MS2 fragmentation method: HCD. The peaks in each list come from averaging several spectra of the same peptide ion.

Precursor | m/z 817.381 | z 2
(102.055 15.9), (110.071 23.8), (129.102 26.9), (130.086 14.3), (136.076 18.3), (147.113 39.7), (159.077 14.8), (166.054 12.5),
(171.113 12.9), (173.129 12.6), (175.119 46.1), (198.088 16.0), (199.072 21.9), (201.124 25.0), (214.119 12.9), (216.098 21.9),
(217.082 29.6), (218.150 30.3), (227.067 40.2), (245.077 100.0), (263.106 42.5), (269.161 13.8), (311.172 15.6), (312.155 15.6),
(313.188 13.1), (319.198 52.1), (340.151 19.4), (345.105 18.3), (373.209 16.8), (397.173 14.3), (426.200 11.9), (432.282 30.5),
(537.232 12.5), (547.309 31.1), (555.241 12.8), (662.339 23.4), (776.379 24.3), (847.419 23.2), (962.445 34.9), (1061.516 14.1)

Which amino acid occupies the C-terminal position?
K, that is, lysine.

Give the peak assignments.
147.113 (y1 +K); 218.150 (y2 +A); 319.198 (y3 +T); 432.282 (y4 +I); 547.309 (y5 +D); 662.339 (y6 +N[Deamidated]); 776.379 (y7 +N); 847.419 (y8 +A); 962.445 (y9 +D); 1061.516 (y10 +V); 245.077 (b2 +ED); 129.102 (y1-H2O); 130.086 (y1-NH3); 201.124 (y2-NH3); 227.067 (b2-H2O); 340.151 (b3-H2O); 397.173 (b4-H2O); 555.241 (b6-H2O); 102.055 (a1); 217.082 (a2); 159.077 (int(GT)); 171.113 (int(LG)); 198.088 (int(GGT-H2O)); 216.098 (int(GGT)); 345.105 (int(NN[Deamidated]D))

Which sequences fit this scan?
1. EDLGGTVDANN[Deamidated]DITAK (95%)
2. EDLGGTVDAN[Deamidated]NDITAK (5%)
Same sequence; the site is what is uncertain.

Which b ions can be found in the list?
b2.

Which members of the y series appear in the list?
y1, y2, y3, y4, y5, y6, y7, y8, y9 and y10.

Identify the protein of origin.
Nicotinate-nucleotide pyrophosphorylase [carboxylating] (nadC, P30011), residues 33 to 48.

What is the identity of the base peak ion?
The ion observed at m/z 245.077 is b2. It represents the first 2 residues (ED), charge 1+.